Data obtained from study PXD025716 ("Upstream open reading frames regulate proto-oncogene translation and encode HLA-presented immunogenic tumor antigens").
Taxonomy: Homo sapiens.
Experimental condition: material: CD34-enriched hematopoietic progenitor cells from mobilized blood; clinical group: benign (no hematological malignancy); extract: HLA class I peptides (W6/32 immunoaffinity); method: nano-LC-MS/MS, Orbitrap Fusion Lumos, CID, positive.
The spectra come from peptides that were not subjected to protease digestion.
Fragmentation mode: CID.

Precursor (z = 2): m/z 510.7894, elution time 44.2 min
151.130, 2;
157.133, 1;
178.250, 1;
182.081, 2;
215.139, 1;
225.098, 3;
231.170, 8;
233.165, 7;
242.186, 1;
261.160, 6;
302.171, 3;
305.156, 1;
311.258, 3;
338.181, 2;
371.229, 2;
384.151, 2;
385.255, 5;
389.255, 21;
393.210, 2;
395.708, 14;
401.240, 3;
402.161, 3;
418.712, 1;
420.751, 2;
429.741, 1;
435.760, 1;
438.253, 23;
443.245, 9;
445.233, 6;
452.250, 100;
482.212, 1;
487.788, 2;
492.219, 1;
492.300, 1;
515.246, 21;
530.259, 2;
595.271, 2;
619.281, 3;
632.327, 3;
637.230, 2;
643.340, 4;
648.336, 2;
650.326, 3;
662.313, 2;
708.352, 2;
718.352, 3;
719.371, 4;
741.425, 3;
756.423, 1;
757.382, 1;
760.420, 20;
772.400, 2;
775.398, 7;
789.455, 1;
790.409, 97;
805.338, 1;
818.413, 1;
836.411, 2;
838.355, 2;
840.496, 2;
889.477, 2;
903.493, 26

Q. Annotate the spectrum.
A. 231.170 [y2], 233.165 [a2], 242.186 [internal LK], 261.160 [b2], 389.255 [b3], 395.708 [b8++], 443.245 [b9-H2O++], 452.250 [b9++], 632.327 [y7], 648.336 [b6], 719.371 [b7], 760.420 [y8], 772.400 [b8-H2O], 790.409 [b8], 903.493 [b9]

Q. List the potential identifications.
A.
1. FLKSGDAAIV (prob. 0.99)

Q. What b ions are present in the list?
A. b2, b3, b6, b7, b8 and b9.

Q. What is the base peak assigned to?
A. m/z 452.250 is assigned as b9++, that is, the first 9 residues (FLKSGDAAI), charge 2+.

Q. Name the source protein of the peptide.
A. Elongation factor 1-alpha 1 (EEF1A1, P68104), residues 393 to 402; it is shared, with other genes numbering 1.

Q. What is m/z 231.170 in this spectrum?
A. At m/z 231.170: y2, corresponding to the last 2 residues (IV), charge 1+.